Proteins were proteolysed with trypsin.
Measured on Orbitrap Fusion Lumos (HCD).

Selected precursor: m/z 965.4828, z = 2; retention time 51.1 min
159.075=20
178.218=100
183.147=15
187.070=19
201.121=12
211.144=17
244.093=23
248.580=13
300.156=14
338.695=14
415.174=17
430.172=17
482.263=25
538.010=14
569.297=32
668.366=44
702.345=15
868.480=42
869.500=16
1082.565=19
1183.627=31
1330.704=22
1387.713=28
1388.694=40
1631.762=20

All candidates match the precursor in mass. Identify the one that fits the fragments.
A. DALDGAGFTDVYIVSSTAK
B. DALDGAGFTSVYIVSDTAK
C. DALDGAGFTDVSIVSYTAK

DALDGAGFTDVSIVSYTAK, option C.

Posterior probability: 0.99
Fragment matches: 668.366 = y6; 868.480 = y8; 569.297 = y5; 1183.627 = y11; 1387.713 = y13; 482.263 = y4; 244.093 = int. DGA; 1330.704 = y12; 159.075 = a2; 187.070 = b2; 1082.565 = y10; 415.174 = b4; 300.156 = b3; 201.121 = y2-NH3